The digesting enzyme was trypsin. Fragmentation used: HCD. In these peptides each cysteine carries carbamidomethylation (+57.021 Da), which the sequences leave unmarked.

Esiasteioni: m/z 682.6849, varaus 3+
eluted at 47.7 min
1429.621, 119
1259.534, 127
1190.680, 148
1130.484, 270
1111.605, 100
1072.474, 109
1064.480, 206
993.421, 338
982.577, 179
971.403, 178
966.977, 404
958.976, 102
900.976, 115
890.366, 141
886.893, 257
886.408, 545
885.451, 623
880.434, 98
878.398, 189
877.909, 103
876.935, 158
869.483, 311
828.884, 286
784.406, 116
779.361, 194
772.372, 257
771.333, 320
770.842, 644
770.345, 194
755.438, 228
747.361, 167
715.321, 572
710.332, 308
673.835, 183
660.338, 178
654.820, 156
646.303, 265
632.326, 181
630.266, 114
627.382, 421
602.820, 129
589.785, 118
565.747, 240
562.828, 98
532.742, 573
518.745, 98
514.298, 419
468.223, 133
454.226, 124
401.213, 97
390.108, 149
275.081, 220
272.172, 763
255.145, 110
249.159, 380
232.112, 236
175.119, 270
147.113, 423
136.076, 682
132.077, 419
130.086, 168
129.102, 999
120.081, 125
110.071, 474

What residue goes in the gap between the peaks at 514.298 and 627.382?
The interval measures 113.084 and matches leucine or isoleucine (L/I), residue mass 113.084.

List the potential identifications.
LYSDRHYELNQLLEPR
Reliability: 99%

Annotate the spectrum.
imm H = 110.071, imm Y = 136.076, y1 = 175.119, a2 = 249.159, y2-17 = 255.145, y2 = 272.172, y3 = 401.213, b7^2+ = 468.223, y4 = 514.298, b8^2+ = 532.742, y5 = 627.382, b10^2+ = 646.303, b11^2+ = 710.332, y6 = 755.438, b6 = 772.372, y7 = 869.483, y14-17^2+ = 876.935, y14^2+ = 885.451, y15^2+ = 966.977, y8 = 982.577, b8 = 1064.480, y9 = 1111.605
Further peaks fit a co-eluting peptide: NCDVQGLEHDMDEINTR/3 at m/z 682.63, with b2 = 275.081, b3 = 390.108, y6 = 747.361, y7 = 878.398, y9 = 1130.484, y10 = 1259.534